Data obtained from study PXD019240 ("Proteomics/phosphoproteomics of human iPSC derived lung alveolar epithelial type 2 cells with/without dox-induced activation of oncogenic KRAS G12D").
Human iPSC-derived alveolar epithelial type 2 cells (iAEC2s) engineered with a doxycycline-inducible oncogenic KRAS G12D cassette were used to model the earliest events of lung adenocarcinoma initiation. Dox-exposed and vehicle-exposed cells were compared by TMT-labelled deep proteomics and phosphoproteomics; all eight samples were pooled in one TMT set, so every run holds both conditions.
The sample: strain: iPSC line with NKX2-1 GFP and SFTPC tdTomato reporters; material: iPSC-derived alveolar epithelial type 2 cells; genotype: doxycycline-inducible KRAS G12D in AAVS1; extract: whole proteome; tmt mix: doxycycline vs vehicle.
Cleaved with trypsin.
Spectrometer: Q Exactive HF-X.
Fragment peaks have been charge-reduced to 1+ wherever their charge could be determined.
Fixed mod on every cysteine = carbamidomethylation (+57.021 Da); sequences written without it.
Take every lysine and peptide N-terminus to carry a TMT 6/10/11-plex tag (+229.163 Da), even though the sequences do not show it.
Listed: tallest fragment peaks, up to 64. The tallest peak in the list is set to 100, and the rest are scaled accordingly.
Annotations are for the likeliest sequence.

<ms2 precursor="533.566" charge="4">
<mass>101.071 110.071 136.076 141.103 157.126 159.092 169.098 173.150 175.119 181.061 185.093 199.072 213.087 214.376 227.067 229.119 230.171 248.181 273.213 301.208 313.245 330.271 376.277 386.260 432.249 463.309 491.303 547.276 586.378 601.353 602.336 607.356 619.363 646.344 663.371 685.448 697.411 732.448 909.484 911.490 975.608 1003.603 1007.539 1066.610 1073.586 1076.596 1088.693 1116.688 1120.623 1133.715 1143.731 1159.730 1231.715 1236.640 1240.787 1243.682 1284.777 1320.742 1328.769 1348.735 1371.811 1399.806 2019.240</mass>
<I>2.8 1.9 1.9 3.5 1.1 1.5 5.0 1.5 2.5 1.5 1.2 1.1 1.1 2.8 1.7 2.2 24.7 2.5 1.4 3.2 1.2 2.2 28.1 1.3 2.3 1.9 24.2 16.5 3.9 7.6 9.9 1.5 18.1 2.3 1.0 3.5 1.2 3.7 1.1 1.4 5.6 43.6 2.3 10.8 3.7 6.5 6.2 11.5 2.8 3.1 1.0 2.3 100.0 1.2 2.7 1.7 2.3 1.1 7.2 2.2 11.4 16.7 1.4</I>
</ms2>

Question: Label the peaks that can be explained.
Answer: 376.277 y1+ +K; 491.303 y2+ +D; 619.363 y3+ +Q; 732.448 y4+ +L; 301.208 b1+ +A; 432.249 b2+ +M; 547.276 b3+ +D; 646.344 b4+ +V; 1003.603 b5+ +K; 1116.688 b6+ +L; 1231.715 b7+ +D; 1328.769 b8+ +P; 1399.806 b9+ +A; 601.353 y3-H2O+; 602.336 y3-NH3+; 607.356 b7-H2O++; 273.213 a1+; 975.608 a5+; 1088.693 a6+; 1371.811 a9+; 141.103 internal-PA-CO; 169.098 internal-PA; 185.093 internal-DP-CO; 213.087 internal-DP; 229.119 internal-LD; 586.378 internal-KLD; 685.448 internal-DVKL; 101.071 immonium Q; 230.171 intact tag

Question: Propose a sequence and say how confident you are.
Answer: AMDVKLDPALQDK 99%

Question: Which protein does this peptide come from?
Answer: Golgi apparatus protein 1 (GLG1, Q92896), residues 626 to 638.